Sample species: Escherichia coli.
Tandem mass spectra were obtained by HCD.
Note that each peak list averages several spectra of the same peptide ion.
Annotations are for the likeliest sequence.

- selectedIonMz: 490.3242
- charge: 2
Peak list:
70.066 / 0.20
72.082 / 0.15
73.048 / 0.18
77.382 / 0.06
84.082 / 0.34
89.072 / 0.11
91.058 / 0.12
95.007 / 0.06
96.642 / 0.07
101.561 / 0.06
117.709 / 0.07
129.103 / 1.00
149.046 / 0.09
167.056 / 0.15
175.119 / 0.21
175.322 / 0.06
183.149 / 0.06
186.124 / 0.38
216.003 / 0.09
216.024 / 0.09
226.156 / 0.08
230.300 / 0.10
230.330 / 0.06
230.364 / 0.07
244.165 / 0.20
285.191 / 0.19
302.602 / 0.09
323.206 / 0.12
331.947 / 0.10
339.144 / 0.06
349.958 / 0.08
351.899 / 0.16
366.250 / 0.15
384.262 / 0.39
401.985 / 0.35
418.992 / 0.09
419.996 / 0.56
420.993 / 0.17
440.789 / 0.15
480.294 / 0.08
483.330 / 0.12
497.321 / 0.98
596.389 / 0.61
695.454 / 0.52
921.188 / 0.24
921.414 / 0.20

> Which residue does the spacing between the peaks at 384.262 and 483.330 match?
The residue matching the gap of 99.068 is valine (V), residue mass 99.068.

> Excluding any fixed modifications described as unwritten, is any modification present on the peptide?
No modifications to list.

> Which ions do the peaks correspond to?
- Imm-P, 70.066
- Imm-V, 72.082
- Imm-K-NH3, 84.082
- a2, 129.103
- y1, 175.119
- int GK, 186.124
- int PK, 226.156
- b3, 285.191
- int PPK, 323.206
- b4-H2O, 366.250
- b4, 384.262
- y8²⁺, 440.789
- y4-NH3, 480.294
- b5, 483.330
- y4, 497.321
- y5, 596.389
- y6, 695.454

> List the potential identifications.
VGKVVPPKR (very strong)

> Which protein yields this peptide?
Energy-dependent translational throttle protein EttA (ettA, P0A9W3), residues 11 to 19.

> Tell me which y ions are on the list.
y1, y4, y5, y6 and y8.

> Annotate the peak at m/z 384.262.
mz=384.262; ion=b4; description=the first 4 residues (VGKV), charge 1+